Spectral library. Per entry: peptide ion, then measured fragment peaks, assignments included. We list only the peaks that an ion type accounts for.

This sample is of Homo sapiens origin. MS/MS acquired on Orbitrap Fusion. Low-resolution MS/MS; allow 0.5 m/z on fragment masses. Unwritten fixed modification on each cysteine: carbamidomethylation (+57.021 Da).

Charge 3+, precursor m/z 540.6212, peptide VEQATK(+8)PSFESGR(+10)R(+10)
955.37 = 24 y8
771.27 = 13 y6
760.98 = 39 y13(2+)
696.37 = 73 y12(2+)
632.48 = 84 y11(2+)
606.32 = 18 y5-H2O
596.94 = 43 y10(2+)
546.28 = 23 y9(2+)
529.24 = 12 b5
478.30 = 100 y8(2+)
357.17 = 10 b3
229.11 = 22 b2
201.10 = 49 a2
185.09 = 39 y1
Certainty: 99%

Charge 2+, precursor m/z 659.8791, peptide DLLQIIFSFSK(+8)
1091.57 = 10 y9 M+1
1090.62 = 15 y9
978.47 = 20 y8 M+1
977.53 = 33 y8
961.48 = 17 y8-NH3 M+1
960.53 = 28 y8-NH3
959.68 = 9 y8-H2O
850.44 = 34 y7 M+1
849.52 = 63 y7
737.37 = 27 y6 M+1
736.44 = 65 y6
718.42 = 6 y6-H2O
624.36 = 19 y5 M+1
623.40 = 65 y5
605.38 = 7 y5-H2O
583.36 = 7 b5
480.59 = 18 y8-H2O(2+)
477.36 = 14 y4 M+1
476.35 = 49 y4
471.32 = 6 b4 M+1
470.36 = 15 b4
458.35 = 7 y4-H2O
390.33 = 4 y3 M+1
389.33 = 28 y3
342.32 = 31 b3
242.36 = 89 y2
229.41 = 100 b2
Certainty: 99%

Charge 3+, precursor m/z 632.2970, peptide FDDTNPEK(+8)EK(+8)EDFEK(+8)
1303.61 = 30 y10 M+1
1302.58 = 51 y10
1076.55 = 29 y8
941.43 = 18 y7 M+1
940.40 = 31 y7
922.42 = 18 y7-H2O
874.56 = 83 y14(2+)
817.03 = 53 y13(2+)
811.42 = 23 y6
759.55 = 33 y12(2+)
708.99 = 24 y11(2+)
675.30 = 21 y5
651.95 = 100 y10(2+)
546.26 = 21 y4
431.32 = 44 y3
266.16 = 27 y2-H2O
263.09 = 38 b2
235.14 = 57 a2
155.11 = 51 y1
Certainty: 99%

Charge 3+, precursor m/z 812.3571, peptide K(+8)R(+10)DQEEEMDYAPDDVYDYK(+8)
1414.55 = 11 b11 M+1
1413.55 = 17 b11
1342.54 = 10 b10
1256.52 = 10 y10
1180.44 = 25 b9 M+1
1179.43 = 50 b9
1094.44 = 14 y9 M+1
1093.43 = 29 y9
1023.41 = 53 y8 M+1
1022.40 = 100 y8
1004.43 = 11 y8-H2O
933.38 = 21 b7
926.38 = 9 y7 M+1
925.43 = 21 y7
804.37 = 16 b6
695.42 = 18 y5
675.32 = 12 b5
672.07 = 12 b10(2+)
597.38 = 8 y4 M+1
596.29 = 25 y4
590.24 = 49 b9(2+)
547.37 = 10 y9(2+)
467.24 = 22 b7(2+)
433.19 = 15 y3
415.13 = 8 y3-H2O
402.88 = 12 b6(2+)
318.22 = 40 y2
Certainty: 99%